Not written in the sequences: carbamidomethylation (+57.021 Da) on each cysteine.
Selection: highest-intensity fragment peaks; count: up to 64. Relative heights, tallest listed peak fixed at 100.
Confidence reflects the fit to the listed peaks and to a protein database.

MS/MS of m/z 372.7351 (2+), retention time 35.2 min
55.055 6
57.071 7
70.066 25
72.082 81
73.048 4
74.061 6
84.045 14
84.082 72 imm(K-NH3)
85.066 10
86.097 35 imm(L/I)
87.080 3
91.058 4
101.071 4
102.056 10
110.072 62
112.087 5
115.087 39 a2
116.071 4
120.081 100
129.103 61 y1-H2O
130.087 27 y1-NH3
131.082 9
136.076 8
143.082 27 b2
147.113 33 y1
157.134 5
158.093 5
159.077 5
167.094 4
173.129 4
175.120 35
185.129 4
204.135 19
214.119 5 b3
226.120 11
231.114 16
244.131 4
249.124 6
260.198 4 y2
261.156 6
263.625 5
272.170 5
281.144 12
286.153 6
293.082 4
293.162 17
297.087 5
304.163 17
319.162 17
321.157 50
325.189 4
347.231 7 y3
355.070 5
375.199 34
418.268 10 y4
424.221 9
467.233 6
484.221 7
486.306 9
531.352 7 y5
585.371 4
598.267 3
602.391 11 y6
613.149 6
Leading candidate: AAALASLK [0.99]
PTMs: none
Elemental formula: C33H61N9O10
Theoretical neutral mass: 743.4541 Da
Precursor mass error: +2.0 ppm
Explained intensity: 32%
Cleavages seen: 6 of 7
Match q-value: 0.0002
From protein: Serine palmitoyltransferase 1 (SPTLC1, O15269)
Residues: 119-126
Taxon: Homo sapiens
Precursor neutral mass: 743.456 Da
Order taken from the database: none

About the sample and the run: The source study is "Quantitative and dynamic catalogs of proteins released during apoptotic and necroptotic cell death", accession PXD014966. The sample was prepared from Homo sapiens. Recorded for this sample: time: 7 h; method: label-free. Proteins were digested with trypsin. Precursor fragmentation: HCD.